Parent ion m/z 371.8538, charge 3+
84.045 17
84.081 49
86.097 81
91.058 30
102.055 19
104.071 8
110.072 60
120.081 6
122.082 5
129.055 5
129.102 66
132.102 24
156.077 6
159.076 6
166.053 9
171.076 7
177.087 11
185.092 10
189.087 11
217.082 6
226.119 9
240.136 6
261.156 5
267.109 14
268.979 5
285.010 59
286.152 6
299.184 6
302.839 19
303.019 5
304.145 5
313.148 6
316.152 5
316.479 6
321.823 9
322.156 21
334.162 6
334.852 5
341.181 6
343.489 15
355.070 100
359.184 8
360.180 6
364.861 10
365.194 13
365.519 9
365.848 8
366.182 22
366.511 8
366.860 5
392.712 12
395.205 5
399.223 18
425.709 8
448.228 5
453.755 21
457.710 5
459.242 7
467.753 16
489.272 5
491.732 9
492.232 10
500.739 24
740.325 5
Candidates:
- HEKTEDNKL 0.90
Modified residues: none
Elemental formula: C46H76N14O18
Mass error: -5.9 ppm
Intensity explained: 35%
Bond coverage: 5 of 8
Protein: Zinc finger CCCH domain-containing protein 13 (ZC3H13, Q5T200)
Taxon: Homo sapiens
Order taken from the database: H1-E2, T4-E5, N7-K8
Annotation:
84.045 17 imm E-H2O
84.081 49 imm K-NH3
86.097 81 imm L/I
91.058 30 ?
102.055 19 imm E
104.071 8 ?
110.072 60 imm H
120.081 6 ?
122.082 5 ?
129.055 5 ?
129.102 66 ?
132.102 24 y1
156.077 6 ?
159.076 6 ?
166.053 9 ?
171.076 7 ?
177.087 11 ?
185.092 10 ?
189.087 11 ?
217.082 6 ?
226.119 9 ?
240.136 6 ?
261.156 5 ?
267.109 14 b2
268.979 5 ?
285.010 59 ?
286.152 6 ?
299.184 6 ?
302.839 19 ?
303.019 5 ?
304.145 5 b5-H2O++
313.148 6 b5++
316.152 5 ?
316.479 6 ?
321.823 9 ?
322.156 21 ?
334.162 6 ?
334.852 5 ?
341.181 6 ?
343.489 15 ?
355.070 100 ?
359.184 8 ?
360.180 6 y6++
364.861 10 ?
365.194 13 ?
365.519 9 ?
365.848 8 precursor-H2O+++
366.182 22 precursor-NH3+++
366.511 8 ?
366.860 5 ?
392.712 12 ?
395.205 5 b3
399.223 18 ?
425.709 8 ?
448.228 5 ?
453.755 21 ?
457.710 5 ?
459.242 7 ?
467.753 16 ?
489.272 5 y4
491.732 9 b8++
492.232 10 b8++ iso1
500.739 24 ?
740.325 5 b6

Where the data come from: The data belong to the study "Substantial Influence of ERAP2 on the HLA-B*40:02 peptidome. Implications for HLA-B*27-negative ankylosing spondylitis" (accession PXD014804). Organism of origin: Homo sapiens. Sample conditions: strain: HMy2.C1R transfected with HLA-B*40:02; material: B lymphoblastoid cells; extract: HLA class I-bound peptides (W6/32 immunoaffinity, acid elution). Sample preparation did not include digestion with a protease. Which instrument and fragmentation? Q Exactive and HCD.